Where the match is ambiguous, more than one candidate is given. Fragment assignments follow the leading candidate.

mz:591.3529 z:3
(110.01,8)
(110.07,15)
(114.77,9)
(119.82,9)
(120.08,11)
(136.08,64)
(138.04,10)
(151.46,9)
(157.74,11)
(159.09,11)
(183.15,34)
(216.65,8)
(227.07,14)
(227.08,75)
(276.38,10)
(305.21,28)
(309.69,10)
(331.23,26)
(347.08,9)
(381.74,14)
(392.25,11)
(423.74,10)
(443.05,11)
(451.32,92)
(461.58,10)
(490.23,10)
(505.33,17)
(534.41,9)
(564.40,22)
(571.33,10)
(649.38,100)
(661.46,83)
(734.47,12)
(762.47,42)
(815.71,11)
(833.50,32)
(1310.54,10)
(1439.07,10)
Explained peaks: 451.32 [y1+ +K(+304.21)] | 564.40 [y2+ +I] | 661.46 [y3+ +P] | 331.23 [y3++] | 392.25 [b1+ +(+304.21)-S] | 505.33 [b2+ +L] | 649.38 [b4+ +SG] | 762.47 [b5+ +L] | 833.50 [b6+ +A] | 734.47 [a5+] | 136.08 [Imm-Y] | 305.21 [whole tag]
Best candidate: (+304.21)-SLSGLAYDPIK(+304.21)
Probability correct: 99%
Other contenders: none close
Calculated monoisotopic mass: 1771.0377 Da
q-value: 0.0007
Neutral mass: 1771.037 Da
Order taken from the database: S3-G4, Y7-D8

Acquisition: Peptides were generated by digestion with trypsin. The instrument in this experiment was Orbitrap Exploris 480. Processing: isotope clusters collapsed and converted to charge 1; other peaks left as measured.